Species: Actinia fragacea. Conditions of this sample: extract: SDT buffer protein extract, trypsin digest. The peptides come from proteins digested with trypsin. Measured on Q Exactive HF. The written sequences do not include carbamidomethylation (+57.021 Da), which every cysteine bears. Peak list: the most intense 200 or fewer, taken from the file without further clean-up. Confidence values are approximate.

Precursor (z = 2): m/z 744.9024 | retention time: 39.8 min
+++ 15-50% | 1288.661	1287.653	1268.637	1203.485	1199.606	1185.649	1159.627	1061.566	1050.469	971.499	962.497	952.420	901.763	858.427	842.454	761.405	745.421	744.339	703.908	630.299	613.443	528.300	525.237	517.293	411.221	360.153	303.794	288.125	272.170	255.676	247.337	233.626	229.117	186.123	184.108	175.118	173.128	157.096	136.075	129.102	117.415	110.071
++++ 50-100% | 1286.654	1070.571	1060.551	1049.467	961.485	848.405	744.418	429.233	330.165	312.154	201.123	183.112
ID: VTEVVITRGDESIA (confidence 0.99)
Calculated monoisotopic mass: 1487.7831 Da | Error: +4.8 ppm | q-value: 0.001 | Protein: Band 4.1-like protein 1 (LOC116288924, A0A6P8HGD4) | Neutral mass: 1487.790 Da | Stretches of unproven order: V1-T2, T7-D10, I13-A14
Matched peaks: y8 = 848.405, y9 = 961.485, y10 = 1060.551, y11 = 1159.627, y12 = 1288.661, b2 = 201.123, b3 = 330.165, b4 = 429.233, b5 = 528.300, b10 = 1070.571, b11 = 1199.606, b12 = 1286.654, b2-H2O = 183.112, b3-H2O = 312.154, b4-H2O = 411.221, b12-H2O = 1268.637, a2 = 173.128, int EV = 229.117, b12 isotope = 1287.653